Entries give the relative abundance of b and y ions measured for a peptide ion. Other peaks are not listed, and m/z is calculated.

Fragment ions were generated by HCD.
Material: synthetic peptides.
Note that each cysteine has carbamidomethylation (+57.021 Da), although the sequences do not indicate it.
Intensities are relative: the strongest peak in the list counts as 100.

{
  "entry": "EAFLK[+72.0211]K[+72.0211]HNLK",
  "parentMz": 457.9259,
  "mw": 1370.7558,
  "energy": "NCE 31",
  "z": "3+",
  "productMz": [147.113, 201.087, 260.197, 356.211, 374.240, 431.239, 456.269, 511.299, 512.811, 586.345, 613.332, 621.864, 711.415, 911.531, 1024.615],
  "intensity": [43, 9, 40, 26, 18, 1, 87, 18, 100, 45, 1, 9, 26, 18, 3],
  "ann": ["y1", "b2", "y2", "y5^2+", "y3", "b6^2+", "y6^2+", "y4", "y7^2+", "y8^2+", "b9^2+", "y9^2+", "y5", "y6", "y7"]
}

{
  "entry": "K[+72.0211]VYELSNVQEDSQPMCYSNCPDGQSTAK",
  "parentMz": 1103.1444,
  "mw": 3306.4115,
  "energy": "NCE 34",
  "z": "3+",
  "productMz": [147.113, 218.150, 300.192, 319.198, 406.230, 463.255, 591.310, 592.298, 705.382, 706.337, 792.414, 803.389, 906.457, 1005.525],
  "intensity": [16, 10, 29, 12, 32, 20, 41, 35, 16, 12, 9, 100, 7, 29],
  "ann": ["y1", "y2", "b2", "y3", "y4", "b3", "y6", "b4", "b5", "y7", "b6", "y8", "b7", "b8"]
}

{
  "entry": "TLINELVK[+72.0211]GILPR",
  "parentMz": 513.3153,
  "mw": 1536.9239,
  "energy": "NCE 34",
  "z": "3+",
  "productMz": [175.119, 215.139, 272.172, 378.242, 385.256, 442.266, 498.340, 555.361, 571.309, 684.393, 755.477, 854.546, 1096.672],
  "intensity": [7, 13, 17, 10, 16, 5, 9, 100, 12, 4, 44, 14, 4],
  "ann": ["y1", "b2", "y2", "y6^2+", "y3", "b4", "y4", "y5", "b5", "b6", "y6", "y7", "y9"]
}